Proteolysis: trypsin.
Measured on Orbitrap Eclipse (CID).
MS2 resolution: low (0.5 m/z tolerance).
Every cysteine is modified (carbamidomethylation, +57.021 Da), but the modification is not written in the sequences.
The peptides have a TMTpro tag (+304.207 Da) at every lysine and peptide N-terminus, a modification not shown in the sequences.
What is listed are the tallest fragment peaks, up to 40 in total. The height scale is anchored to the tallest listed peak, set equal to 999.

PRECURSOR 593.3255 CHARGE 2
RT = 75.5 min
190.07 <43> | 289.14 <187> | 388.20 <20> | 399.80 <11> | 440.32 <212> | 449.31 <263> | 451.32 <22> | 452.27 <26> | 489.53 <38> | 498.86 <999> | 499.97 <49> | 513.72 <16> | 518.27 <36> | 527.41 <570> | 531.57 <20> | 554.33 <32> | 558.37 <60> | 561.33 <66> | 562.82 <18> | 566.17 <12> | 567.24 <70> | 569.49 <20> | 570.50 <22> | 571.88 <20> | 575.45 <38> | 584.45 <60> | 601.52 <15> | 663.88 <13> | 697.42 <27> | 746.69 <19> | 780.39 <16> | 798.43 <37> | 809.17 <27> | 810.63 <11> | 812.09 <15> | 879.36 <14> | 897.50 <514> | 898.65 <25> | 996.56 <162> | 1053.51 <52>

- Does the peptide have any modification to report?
  No modifications to list.

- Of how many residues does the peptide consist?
  9 residues long.

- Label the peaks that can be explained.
  y2 190.07, y3 289.14, y4 388.20, b1 452.27, parent-H2O++ 584.45, b4 697.42, b5-H2O 780.39, b5 798.43, b6 897.50, b6 13C 898.65, b7 996.56, b8 1053.51

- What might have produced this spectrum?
  FSSATVVGN (prob. 0.99)

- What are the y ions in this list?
  y2, y3 and y4.

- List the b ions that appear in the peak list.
  b1, b4, b5, b6, b7 and b8.

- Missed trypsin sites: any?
  Count: 0.